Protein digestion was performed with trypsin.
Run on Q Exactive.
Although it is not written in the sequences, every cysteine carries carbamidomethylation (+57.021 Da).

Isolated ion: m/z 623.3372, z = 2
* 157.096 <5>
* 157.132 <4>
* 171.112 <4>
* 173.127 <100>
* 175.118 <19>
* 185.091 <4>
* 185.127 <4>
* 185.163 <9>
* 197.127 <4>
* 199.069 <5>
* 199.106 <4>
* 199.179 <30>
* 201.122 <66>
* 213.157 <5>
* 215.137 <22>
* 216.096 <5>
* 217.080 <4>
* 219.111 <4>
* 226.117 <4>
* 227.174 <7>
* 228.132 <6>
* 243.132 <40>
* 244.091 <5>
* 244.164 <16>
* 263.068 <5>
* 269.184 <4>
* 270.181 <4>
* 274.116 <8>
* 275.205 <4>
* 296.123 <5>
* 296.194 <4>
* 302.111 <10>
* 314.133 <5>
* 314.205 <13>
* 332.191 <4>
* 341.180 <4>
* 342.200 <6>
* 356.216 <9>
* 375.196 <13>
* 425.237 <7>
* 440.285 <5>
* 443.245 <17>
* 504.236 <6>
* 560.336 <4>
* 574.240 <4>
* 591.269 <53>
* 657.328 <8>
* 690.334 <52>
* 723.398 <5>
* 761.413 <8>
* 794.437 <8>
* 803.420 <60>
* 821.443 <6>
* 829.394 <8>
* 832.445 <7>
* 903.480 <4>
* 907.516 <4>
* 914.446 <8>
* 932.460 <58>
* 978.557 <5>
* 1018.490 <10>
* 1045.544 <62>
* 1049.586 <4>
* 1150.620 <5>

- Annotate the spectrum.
  y1 +R (175.118), y3 +AE (375.196), y4 +E (504.236), y5 +S (591.269), y6 +V (690.334), y7 +L (803.420), y8 +E (932.460), y9 +I (1045.544), b2 +TV (201.122), b3 +I (314.205), b4 +E (443.245), y5-NH3 (574.240), y8-H2O (914.446), b3-H2O (296.194), b4-H2O (425.237), a2 (173.127), VI-CO internal (185.163), SE-H2O internal (199.069), VI internal (213.157), IE-CO internal (215.137), SE internal (217.080), IE internal (243.132), VIE internal (342.200), IEL internal (356.216)

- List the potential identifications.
  TVIELVSEAER [almost certain]

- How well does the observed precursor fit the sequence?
  A theoretical m/z of 623.3379 puts the error at -1.1 ppm.

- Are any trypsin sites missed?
  No.

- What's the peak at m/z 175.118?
  Peak m/z 175.118 -> y1: the last residue (R), charge 1+.